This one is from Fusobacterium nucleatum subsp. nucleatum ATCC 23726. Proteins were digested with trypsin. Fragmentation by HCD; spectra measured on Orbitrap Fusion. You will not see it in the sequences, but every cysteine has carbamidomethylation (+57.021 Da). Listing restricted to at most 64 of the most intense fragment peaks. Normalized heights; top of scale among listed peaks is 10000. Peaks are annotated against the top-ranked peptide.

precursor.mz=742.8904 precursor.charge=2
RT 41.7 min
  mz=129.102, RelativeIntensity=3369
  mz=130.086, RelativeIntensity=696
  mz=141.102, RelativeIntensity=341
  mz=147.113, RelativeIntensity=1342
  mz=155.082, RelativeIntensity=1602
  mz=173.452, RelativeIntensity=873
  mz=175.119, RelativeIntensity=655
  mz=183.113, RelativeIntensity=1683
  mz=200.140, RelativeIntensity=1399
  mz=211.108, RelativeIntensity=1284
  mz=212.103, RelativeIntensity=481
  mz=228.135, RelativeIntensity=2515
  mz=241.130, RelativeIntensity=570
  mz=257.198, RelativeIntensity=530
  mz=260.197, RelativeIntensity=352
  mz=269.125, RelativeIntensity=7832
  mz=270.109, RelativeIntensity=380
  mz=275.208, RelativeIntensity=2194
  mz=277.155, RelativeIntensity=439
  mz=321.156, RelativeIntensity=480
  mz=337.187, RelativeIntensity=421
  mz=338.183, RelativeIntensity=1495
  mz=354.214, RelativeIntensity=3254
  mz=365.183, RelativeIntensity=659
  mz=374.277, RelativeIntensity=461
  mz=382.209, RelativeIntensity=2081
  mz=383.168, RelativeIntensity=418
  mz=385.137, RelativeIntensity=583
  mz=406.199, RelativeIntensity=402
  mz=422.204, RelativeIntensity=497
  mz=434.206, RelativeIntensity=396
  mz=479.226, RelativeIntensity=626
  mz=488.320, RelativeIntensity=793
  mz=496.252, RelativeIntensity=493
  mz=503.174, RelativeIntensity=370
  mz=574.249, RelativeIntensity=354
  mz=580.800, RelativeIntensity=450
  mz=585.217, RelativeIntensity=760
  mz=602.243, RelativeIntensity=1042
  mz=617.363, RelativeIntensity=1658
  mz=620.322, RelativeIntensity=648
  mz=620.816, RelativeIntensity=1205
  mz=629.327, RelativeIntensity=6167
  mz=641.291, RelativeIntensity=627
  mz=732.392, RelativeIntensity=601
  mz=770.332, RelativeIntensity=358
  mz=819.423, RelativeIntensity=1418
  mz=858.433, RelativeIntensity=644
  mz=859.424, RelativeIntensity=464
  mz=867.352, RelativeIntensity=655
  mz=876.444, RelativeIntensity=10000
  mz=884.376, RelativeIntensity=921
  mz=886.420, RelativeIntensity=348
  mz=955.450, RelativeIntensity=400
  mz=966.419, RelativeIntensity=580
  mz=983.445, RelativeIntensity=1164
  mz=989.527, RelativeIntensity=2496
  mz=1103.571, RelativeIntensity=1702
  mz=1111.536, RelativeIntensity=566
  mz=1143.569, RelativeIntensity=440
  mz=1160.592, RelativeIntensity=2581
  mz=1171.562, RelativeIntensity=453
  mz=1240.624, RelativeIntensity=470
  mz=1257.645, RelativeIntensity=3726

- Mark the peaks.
  147.113	y1+ +K
275.208	y2+ +K
374.277	y3+ +V
488.320	y4+ +N
617.363	y5+ +E
732.392	y6+ +D
819.423	y7+ +S
876.444	y8+ +G
989.527	y9+ +I
1103.571	y10+ +N
1160.592	y11+ +G
580.800	y11++
1257.645	y12+ +P
629.327	y12++
228.135	b2+ +IN
382.209	b4+ +PG
496.252	b5+ +N
129.102	y1-H2O+
130.086	y1-NH3+
257.198	y2-H2O+
858.433	y8-H2O+
859.424	y8-NH3+
1143.569	y11-NH3+
1240.624	y12-NH3+
620.322	y12-H2O++
620.816	y12-NH3++
211.108	b2-NH3+
365.183	b4-NH3+
479.226	b5-NH3+
200.140	a2+
354.214	a4+
155.082	PG internal
212.103	NP internal
269.125	NPG internal
383.168	NPGN internal

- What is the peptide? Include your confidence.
  INPGNIGSDENVKK (firm, 99%)

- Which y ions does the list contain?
  y1, y2, y3, y4, y5, y6, y7, y8, y9, y10, y11 and y12.

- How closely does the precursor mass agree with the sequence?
  By calculation the m/z is 742.8888, which means an error of +2.1 ppm.

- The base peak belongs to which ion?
  The ion at m/z 876.444 is y8+, corresponding to the last 8 residues (GSDENVKK), charge 1+.